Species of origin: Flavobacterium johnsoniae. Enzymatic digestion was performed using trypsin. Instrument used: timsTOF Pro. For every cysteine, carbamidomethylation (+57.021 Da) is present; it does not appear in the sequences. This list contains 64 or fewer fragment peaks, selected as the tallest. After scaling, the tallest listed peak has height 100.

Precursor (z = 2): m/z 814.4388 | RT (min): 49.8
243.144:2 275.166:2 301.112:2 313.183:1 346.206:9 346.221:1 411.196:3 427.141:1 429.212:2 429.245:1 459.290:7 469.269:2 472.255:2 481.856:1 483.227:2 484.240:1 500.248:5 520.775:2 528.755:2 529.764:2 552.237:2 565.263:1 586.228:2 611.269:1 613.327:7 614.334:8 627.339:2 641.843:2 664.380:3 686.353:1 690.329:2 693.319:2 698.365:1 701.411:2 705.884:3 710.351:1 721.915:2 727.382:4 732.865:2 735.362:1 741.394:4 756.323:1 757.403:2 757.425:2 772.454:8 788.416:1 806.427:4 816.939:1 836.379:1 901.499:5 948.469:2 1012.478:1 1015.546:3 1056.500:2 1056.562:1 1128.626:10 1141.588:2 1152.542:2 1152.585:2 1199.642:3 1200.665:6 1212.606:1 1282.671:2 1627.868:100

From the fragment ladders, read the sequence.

The precursor at m/z 814.4388, charge 2+, has a neutral mass of 1626.863 Da.

y ladder from the C-terminus, baseline water + proton = 19.018:
y2 275.166: +256.148 = a gap that could be K + Q
y3 346.206: +71.040 = A
y4 459.290: +113.084 = L/I
y6 701.411: +242.121 = a gap that could be E + L/I, or K + N, or N + Q
y7 772.454: +71.043 = A
y8 901.499: +129.045 = E
y9 1015.546: +114.047 = N
y10 1128.626: +113.080 = L/I
Step from the final y ion to the whole peptide (MH+): 499.24 = a gap, not read here

b ladder, starting at 1.007 for a proton, read from the N-terminus:
b ion 301.112: +300.105 = a gap that could be H + Y, or N + W
b ion 429.212: +128.100 = K
b ion 500.248: +71.036 = A
b ion 613.327: +113.079 = L/I
b ion 727.382: +114.055 = N
b ion 1056.500: +329.118 = a gap, not read here
b ion 1282.671: +226.171 = maybe L/I + L/I
Mass difference, last b ion to MH+ minus H2O: 327.19 = a gap, not read here

Across the two ladders, b 1056.500 to the complement of y 701.411: 129.03 = E
Across the two ladders, b 1056.500 to the complement of y 459.290: 113.09 = L/I

Reading, N- to C-terminus: {300.105}KALNEAELLA{256.148} (unresolved stretches are given as masses). Each L may be isoleucine.

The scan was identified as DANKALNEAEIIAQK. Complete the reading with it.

300.105: DAN, 300.107 by calculation
256.148: QK, 256.154 by calculation
Its calculated mass is 1626.858 Da, and the precursor gives 1626.863.

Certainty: 0.99
Ion assignments: y2 (275.17), y3 (346.21), y4 (459.29), y6 (701.41), y7 (772.45), y8 (901.50), y9 (1015.55), y10 (1128.63), y11 (1199.64), y12++ (664.38), b3 (301.11), b4 (429.21), b5 (500.25), b6 (613.33), b7 (727.38), b10 (1056.50), b10++ (528.76), b12 (1282.67), b12++ (641.84), b14++ (741.39), b4-H2O (411.20), b5-NH3 (483.23), b7-NH3 (710.35), b11-NH3 (1152.54), b14-NH3++ (732.87), a5 (472.26), parent (1627.87)